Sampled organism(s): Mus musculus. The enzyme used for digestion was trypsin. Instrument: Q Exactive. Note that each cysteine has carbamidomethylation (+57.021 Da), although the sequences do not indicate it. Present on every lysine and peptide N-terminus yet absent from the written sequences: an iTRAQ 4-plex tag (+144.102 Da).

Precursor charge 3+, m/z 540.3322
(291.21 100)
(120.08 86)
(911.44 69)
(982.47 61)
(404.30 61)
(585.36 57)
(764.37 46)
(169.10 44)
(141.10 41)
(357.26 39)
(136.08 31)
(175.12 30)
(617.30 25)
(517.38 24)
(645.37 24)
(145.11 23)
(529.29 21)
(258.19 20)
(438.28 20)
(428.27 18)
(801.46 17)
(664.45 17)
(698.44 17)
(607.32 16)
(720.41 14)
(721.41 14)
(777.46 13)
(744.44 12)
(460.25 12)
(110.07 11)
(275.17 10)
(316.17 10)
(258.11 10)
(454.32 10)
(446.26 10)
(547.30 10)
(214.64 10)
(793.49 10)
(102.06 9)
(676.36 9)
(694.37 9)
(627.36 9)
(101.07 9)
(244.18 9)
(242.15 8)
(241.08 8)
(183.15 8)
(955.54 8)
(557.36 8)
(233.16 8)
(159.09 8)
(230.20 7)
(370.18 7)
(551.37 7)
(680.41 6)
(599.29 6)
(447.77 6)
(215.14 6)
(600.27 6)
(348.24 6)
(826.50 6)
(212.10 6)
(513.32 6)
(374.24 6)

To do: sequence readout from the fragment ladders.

The precursor has m/z 540.3322 and charge 3+, which gives a neutral mass of 1617.975 Da.

y series (read from the C-terminus; start 19.018, water plus a proton):
y1 291.21: +272.19 = K(+144.10)
y2 404.30: +113.09 = L/I
y3 517.38: +113.08 = L/I
y4 664.45: +147.07 = F
y5 793.49: +129.04 = E
Whole peptide (MH+) minus the last y ion: 825.49 = residues not identified by this step

b ions, from the N-terminus, starting at a proton (1.007):
b1 244.18: +243.17 = V with the terminal +144.10
b2 357.26: +113.08 = L/I
b3 454.32: +97.06 = P
b4 585.36: +131.04 = M
b5 698.44: +113.08 = L/I
b6 826.50: +128.06 = Q
b7 955.54: +129.04 = E

The match is VIPMLQEFIIK (calculated mass 1617.977 Da). The steps do not tell L from I, so the letters chosen there are not shown by the ladders.

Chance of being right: 99%
Fragment ions: 291.21 is y(1), 120.08 is immonium F, 404.30 is y(2), 585.36 is b(4), 357.26 is b(2), 517.38 is y(3), 145.11 is tag ion, 664.45 is y(4), 698.44 is b(5), 454.32 is b(3), 793.49 is y(5), 102.06 is immonium E, 101.07 is immonium Q, 244.18 is b(1), 955.54 is b(7), 557.36 is a(4), 599.29 is internal-PMLQE, 826.50 is b(6)